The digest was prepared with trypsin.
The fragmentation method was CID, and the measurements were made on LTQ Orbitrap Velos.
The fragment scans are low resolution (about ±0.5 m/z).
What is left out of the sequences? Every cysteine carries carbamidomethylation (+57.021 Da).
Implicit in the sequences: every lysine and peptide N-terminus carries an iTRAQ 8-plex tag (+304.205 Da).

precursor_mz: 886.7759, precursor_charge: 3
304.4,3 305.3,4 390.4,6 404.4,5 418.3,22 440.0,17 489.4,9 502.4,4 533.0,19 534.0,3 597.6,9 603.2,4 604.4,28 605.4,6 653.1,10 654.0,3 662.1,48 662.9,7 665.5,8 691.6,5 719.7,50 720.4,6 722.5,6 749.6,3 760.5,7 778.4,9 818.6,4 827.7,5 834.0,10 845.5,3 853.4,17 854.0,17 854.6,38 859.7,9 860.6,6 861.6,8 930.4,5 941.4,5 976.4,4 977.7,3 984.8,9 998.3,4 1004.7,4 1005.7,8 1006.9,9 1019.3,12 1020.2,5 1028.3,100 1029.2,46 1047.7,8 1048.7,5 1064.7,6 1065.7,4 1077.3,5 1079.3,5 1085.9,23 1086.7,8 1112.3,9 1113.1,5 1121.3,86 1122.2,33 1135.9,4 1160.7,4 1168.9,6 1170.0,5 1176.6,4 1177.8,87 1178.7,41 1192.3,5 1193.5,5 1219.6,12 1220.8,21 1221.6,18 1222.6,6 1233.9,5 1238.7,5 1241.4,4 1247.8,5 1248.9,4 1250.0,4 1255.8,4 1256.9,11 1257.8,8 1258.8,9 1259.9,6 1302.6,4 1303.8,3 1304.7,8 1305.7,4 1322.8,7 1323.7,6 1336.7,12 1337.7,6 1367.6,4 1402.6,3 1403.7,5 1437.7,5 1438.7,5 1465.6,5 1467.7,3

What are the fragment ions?
390.4 (a1), 418.3 (b1), 440.0 (y7^2), 489.4 (b2), 502.4 (y4), 533.0 (y9^2), 597.6 (y10^2), 604.4 (b3), 605.4 (b3+i), 662.1 (y11^2), 665.5 (y5), 691.6 (b4), 719.7 (y12^2), 760.5 (b5-H2O), 778.4 (b5), 861.6 (y7-NH3), 984.8 (y17^2), 1005.7 (b7), 1019.3 (y18-H2O^2), 1028.3 (y18^2), 1047.7 (y9-NH3), 1048.7 (y9-NH3+i), 1064.7 (y9), 1065.7 (y9+i), 1079.3 (b17^2), 1085.9 (y19^2), 1121.3 (y20^2), 1192.3 (b19^2), 1304.7 (y11-H2O), 1305.7 (y11-H2O+i), 1322.8 (y11), 1323.7 (y11+i), 1336.7 (b10), 1337.7 (b10+i), 1437.7 (y12), 1438.7 (y12+i), 1465.6 (b11)

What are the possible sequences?
IADSSVQTDDEEGEGRYLLTR
How sure: 99%
Competing matches: none